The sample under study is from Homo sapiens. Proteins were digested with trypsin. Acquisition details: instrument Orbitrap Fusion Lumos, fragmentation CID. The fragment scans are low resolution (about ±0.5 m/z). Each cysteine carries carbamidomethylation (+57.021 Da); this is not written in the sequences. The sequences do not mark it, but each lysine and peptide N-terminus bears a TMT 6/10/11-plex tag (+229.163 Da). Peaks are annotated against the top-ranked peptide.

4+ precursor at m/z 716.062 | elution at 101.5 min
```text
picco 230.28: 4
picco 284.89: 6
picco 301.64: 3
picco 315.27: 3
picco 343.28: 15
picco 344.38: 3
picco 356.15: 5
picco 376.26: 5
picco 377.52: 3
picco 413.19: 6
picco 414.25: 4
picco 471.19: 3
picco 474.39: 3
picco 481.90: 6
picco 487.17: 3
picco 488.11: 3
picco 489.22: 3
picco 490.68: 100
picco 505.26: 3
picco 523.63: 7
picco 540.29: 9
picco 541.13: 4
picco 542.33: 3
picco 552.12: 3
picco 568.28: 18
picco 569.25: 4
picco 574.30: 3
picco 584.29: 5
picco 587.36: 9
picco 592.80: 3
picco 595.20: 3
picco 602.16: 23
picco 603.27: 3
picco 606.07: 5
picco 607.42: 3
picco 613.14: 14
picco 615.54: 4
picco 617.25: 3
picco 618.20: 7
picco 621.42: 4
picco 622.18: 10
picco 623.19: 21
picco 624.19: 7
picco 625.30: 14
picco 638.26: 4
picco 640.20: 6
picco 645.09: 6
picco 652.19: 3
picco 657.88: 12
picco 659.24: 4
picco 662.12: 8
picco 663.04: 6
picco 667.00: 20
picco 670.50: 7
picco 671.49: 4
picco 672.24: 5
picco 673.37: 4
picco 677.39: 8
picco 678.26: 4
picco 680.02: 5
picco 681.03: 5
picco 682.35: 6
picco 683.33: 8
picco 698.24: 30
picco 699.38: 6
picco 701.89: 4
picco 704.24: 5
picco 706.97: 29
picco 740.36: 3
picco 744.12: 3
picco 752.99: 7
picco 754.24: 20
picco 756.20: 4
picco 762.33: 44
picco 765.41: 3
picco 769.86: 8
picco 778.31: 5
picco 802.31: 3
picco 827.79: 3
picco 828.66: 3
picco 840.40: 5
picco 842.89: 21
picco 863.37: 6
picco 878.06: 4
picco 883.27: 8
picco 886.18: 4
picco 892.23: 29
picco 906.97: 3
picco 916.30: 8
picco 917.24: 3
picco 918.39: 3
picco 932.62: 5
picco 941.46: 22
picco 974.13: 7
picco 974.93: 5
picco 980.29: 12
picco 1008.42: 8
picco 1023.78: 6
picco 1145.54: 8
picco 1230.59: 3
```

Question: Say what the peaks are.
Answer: y5 at 471.19, y6 at 568.28, y7 at 625.30, y8 at 754.24, y9 at 883.27, y10 at 980.29, y10++ at 490.68, y11++ at 540.29, y13++ at 662.12, b3 at 587.36, b5 at 863.37, b13++ at 941.46, b4-H2O at 698.24, b12-H3PO4++ at 842.89, b1 or y3 at 343.28, b12++ or b13-H3PO4++ at 892.23, b4-H2O isotope at 699.38

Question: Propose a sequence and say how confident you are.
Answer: LFPEFDDS[+79.9663]DYDEVPEEGPGAPAR (confidence 95%)

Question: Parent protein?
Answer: Arf-GAP with Rho-GAP domain, ANK repeat and PH domain-containing protein 1 (ARAP1, Q96P48), residues 222 to 244.